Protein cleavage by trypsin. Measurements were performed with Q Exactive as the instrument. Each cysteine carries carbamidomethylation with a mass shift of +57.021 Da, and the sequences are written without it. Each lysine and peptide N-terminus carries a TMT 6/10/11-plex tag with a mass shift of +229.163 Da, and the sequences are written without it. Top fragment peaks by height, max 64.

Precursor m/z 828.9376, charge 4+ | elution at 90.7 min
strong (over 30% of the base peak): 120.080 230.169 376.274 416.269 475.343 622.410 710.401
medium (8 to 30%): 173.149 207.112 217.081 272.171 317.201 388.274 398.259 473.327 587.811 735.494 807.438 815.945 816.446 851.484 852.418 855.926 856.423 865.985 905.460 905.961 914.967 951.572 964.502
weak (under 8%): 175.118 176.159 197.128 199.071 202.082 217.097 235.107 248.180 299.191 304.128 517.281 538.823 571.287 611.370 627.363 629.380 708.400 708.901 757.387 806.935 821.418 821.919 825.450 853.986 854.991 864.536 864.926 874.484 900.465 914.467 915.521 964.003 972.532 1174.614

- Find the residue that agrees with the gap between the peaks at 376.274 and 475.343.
  Peak-to-peak difference 99.069; matches valine (V), residue mass 99.068.

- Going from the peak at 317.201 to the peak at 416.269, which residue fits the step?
  The peaks are 99.068 apart, matching valine (V) with residue mass 99.068.

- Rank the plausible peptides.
  SVPNT[Phospho]PLRPNQQSVVNSSFSELFVK, 99%

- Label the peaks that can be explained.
  376.274 y1, 475.343 y2, 622.410 y3, 735.494 y4, 864.536 y5, 951.572 y6, 317.201 b1, 416.269 b2, 627.363 b4, 1174.614 b8, 587.811 b8^2, 757.387 b11^2, 821.418 b12^2, 864.926 b13^2, 914.467 b14^2, 964.003 b15^2, 398.259 b2-18, 710.401 b5-98, 538.823 b8-98^2, 708.400 b11-98^2, 815.945 b13-98^2, 855.926 b13-18^2, 856.423 b13-17^2, 905.460 b14-18^2, 905.961 b14-17^2, 388.274 a2, 197.128 internal VP, 199.071 internal SE-18, 202.082 internal NS, 207.112 internal SF-28, 217.081 internal SE, 217.097 internal SF-18, 235.107 internal SF, 120.080 imm. F, 230.169 intact tag, 708.901 b11-98^2 13C, 816.446 b13-98^2 13C, 821.919 b12^2 13C, 914.967 b14^2 13C, 964.502 b15^2 13C

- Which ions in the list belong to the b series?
  b1, b2, b4, b8, b11, b12, b13, b14 and b15.

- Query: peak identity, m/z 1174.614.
  Peak m/z 1174.614 -> b8: the first 8 residues (SVPNTPLR), charge 1+.

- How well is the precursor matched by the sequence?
  m/z calculated: 828.9403. Resulting error: -3.3 ppm.